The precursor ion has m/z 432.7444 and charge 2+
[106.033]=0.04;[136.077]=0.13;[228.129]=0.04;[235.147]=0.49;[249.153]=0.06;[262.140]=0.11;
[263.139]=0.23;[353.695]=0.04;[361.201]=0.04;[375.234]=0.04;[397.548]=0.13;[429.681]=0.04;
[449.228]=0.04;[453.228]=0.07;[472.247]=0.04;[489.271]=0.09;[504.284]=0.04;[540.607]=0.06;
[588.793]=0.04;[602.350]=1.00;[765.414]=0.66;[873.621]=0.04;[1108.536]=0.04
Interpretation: VYINLDK
Conf.: 0.70
Alternative assignments: anything else (prob. 0.30)
Precursor neutral mass: 863.474 Da
Peak annotations:
ion	m/z
y5+	602.350
y6+	765.414
a2+	235.147
b2+	263.139
immonium Y	136.077
y2+	262.140
y4+	489.271
internal-YINL	504.284

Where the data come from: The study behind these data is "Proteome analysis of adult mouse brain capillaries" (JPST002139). The biological material was derived from Mus musculus. Brain capillary fractions isolated from single mouse brains and whole brain lysates; trypsin digestion with phase transfer surfactant; nanoLC on TripleTOF, information-dependent acquisition (IDA) and DIA/SWATH for quantification. The sample: time: adult. Enzyme: trypsin. MS used: TripleTOF 5600.